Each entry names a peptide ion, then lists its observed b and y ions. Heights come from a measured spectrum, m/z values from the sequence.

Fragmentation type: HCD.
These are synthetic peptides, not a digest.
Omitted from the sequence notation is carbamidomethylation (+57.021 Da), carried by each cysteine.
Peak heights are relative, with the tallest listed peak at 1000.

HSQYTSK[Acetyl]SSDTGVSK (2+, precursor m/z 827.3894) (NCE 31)
147.113=150 [y1]
225.098=1000 [b2]
234.145=860 [y2]
333.213=110 [y3]
353.157=260 [b3]
390.235=230 [y4]
491.282=700 [y5]
516.220=260 [b4]
606.309=170 [y6]
617.268=140 [b5]
632.776=100 [b11++]
661.286=100 [b12++]
693.341=190 [y7]
704.300=120 [b6]
780.373=400 [y8]
874.405=240 [b7]
950.479=180 [y9]
961.437=110 [b8]
1037.511=420 [y10]
1048.469=30 [b9]
1138.559=460 [y11]
1163.496=320 [b10]
1264.544=90 [b11]
1301.622=430 [y12]
1321.566=270 [b12]
1420.634=220 [b13]
1429.681=260 [y13]
1507.666=90 [b14]
1516.713=260 [y14]

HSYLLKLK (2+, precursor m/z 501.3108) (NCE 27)
147.113=610 [y1]
225.098=920 [b2]
260.197=590 [y2]
371.716=30 [b6++]
388.162=270 [b3]
388.292=160 [y3]
428.258=410 [b7++]
432.781=40 [y7++]
614.330=540 [b5]
614.460=140 [y5]
742.425=310 [b6]
777.523=710 [y6]
855.509=300 [b7]
864.555=1000 [y7]

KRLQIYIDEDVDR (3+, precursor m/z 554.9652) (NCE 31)
175.119=230 [y1]
263.677=20 [b4++]
290.146=50 [y2]
320.219=160 [b5++]
374.659=20 [y6++]
389.214=180 [y3]
398.287=20 [b3]
401.750=240 [b6++]
431.201=10 [y7++]
458.292=80 [b7++]
504.241=240 [y4]
515.806=110 [b8++]
526.346=130 [b4]
580.327=30 [b9++]
633.284=350 [y5]
637.841=40 [b10++]
639.430=250 [b5]
748.311=1000 [y6]
802.493=310 [b6]
861.395=480 [y7]
915.577=30 [b7]
1024.458=130 [y8]
1030.604=30 [b8]

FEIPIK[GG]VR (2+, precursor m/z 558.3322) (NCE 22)
175.119=10 [y1]
274.187=20 [y2]
277.118=620 [b2]
363.735=230 [y5++]
390.202=280 [b3]
420.277=240 [y6++]
487.255=10 [b4]
516.325=20 [y3]
629.409=20 [y4]
726.462=1000 [y5]
839.546=150 [y6]
941.545=10 [b7]

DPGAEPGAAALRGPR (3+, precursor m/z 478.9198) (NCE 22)
213.087=110 [b2]
270.108=120 [b3]
341.146=160 [b4]
434.759=20 [y9++]
470.188=210 [b5]
483.286=1000 [y10++]
547.807=570 [y11++]
583.325=220 [y12++]
611.836=720 [y13++]

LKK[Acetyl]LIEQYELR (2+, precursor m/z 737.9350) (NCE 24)
175.119=100 [y1]
242.186=360 [b2]
288.203=200 [y2]
412.292=490 [b3]
417.246=90 [y3]
525.376=280 [b4]
580.309=130 [y4]
617.346=280 [y9++]
638.460=290 [b5]
681.393=510 [y10++]
708.367=210 [y5]
767.503=110 [b6]
837.410=640 [y6]
895.561=70 [b7]
950.494=660 [y7]
1058.625=60 [b8]
1063.578=810 [y8]
1187.667=160 [b9]
1233.684=1000 [y9]
1300.751=100 [b10]

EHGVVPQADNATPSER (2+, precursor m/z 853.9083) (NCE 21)
175.119=30 [y1]
267.109=182 [b2]
324.130=45 [b3]
423.199=242 [b4]
488.246=151 [y4]
522.267=773 [b5]
589.294=45 [y5]
593.278=45 [y11++]
720.857=61 [y14++]
747.378=15 [b7]
774.374=76 [y7]
789.387=61 [y15++]
889.401=30 [y8]
933.442=45 [b9]
960.438=30 [y9]
1185.549=1000 [y11]
1219.570=45 [b12]
1284.618=197 [y12]
1383.686=15 [y13]
1440.708=151 [y14]

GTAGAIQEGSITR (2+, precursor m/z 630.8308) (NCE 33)
159.076=90 [b2]
175.119=160 [y1]
230.114=60 [b3]
276.167=120 [y2]
287.135=120 [b4]
358.172=250 [b5]
389.251=60 [y3]
395.706=60 [y7++]
471.256=50 [b6]
476.283=70 [y4]
516.278=10 [y10++]
533.304=560 [y5]
551.796=10 [y11++]
662.347=540 [y6]
790.405=1000 [y7]
903.489=620 [y8]
974.527=170 [y9]
1031.548=300 [y10]
1102.585=100 [y11]

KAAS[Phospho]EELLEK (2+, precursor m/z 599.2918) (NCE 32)
147.113=1000 [y1]
200.139=154 [b2]
271.176=154 [b3]
276.155=577 [y2]
389.239=385 [y3]
502.324=231 [y4]
631.366=115 [y5]
696.260=115 [b6]
809.344=231 [b7]
922.428=192 [b8]
1051.471=115 [b9]
1069.481=154 [y9]

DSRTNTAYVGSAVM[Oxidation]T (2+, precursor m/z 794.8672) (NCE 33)
267.101=1000 [y2]
359.167=50 [b3]
366.169=220 [y3]
373.675=50 [b7++]
437.206=40 [y4]
455.207=210 [b8++]
460.215=40 [b4]
504.741=210 [b9++]
524.238=50 [y5]
533.252=150 [b10++]
574.258=50 [b5]
576.768=60 [b11++]
581.260=50 [y6]
612.286=20 [b12++]
675.306=90 [b6]
680.328=50 [y7]
746.343=350 [b7]
909.406=700 [b8]
1008.474=380 [b9]
1065.496=130 [b10]
1152.528=140 [b11]
1223.565=380 [b12]
1322.634=250 [b13]

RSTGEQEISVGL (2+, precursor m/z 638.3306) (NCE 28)
132.102=170 [y1]
189.123=550 [y2]
288.192=190 [y3]
330.159=50 [b6++]
345.188=40 [b3]
375.224=110 [y4]
394.680=370 [b7++]
451.222=110 [b8++]
494.738=280 [b9++]
531.252=180 [b5]
659.311=340 [b6]
788.353=1000 [b7]
874.452=80 [y8]
901.437=620 [b8]
988.469=730 [b9]
1087.538=430 [b10]
1144.559=170 [b11]

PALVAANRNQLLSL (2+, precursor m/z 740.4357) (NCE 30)
132.102=20 [y1]
169.097=790 [b2]
219.134=240 [y2]
282.181=890 [b3]
332.218=60 [y3]
381.250=320 [b4]
452.287=140 [b5]
518.288=1000 [b10++]
523.324=50 [b6]
574.830=500 [b11++]
631.372=60 [b12++]
674.888=40 [b13++]
793.468=40 [b8]
843.505=40 [y7]
907.511=50 [b9]
957.548=120 [y8]
1028.585=230 [y9]
1035.569=150 [b10]
1099.622=530 [y10]
1148.653=160 [b11]
1198.690=280 [y11]
1261.738=70 [b12]
1311.774=140 [y12]
1382.811=60 [y13]